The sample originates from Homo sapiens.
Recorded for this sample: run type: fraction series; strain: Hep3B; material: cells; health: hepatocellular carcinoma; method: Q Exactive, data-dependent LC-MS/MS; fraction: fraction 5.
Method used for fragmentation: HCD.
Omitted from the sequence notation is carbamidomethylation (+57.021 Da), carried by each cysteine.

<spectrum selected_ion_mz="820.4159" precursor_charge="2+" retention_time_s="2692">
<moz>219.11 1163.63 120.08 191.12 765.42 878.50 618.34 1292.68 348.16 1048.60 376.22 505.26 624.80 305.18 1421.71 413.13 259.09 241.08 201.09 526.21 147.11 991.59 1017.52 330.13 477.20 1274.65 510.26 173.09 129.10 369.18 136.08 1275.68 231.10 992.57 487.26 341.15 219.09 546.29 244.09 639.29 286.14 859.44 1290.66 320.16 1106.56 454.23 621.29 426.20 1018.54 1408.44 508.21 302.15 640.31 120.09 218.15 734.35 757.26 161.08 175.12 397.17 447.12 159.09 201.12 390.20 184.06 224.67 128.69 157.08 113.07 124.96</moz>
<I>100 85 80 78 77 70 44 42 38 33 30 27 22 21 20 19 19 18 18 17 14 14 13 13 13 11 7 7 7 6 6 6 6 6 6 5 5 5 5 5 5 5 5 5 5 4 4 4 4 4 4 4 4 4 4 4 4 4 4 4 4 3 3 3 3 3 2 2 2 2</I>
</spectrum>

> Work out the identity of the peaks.
219.11: b2
1163.63: y11
120.08: immonium F
191.12: a2
765.42: y7
878.50: y8
618.34: y6
1292.68: y12
348.16: b3
1048.60: y10
376.22: y4
505.26: y5
305.18: y3
1421.71: y13
259.09: internal-EE
241.08: internal-EE-H2O
201.09: internal-AE
147.11: y1
991.59: y9
330.13: internal-AEE
477.20: b4
1274.65: y12-H2O
173.09: internal-AE-CO
129.10: y1-H2O
231.10: internal-EE-CO
487.26: y5-H2O
286.14: internal-N(deam)GL
320.16: a3
218.15: y2
201.12: y2-NH3
390.20: internal-FLE

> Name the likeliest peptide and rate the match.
{"FAEEN(deam)GLLFLEASAK": 0.99}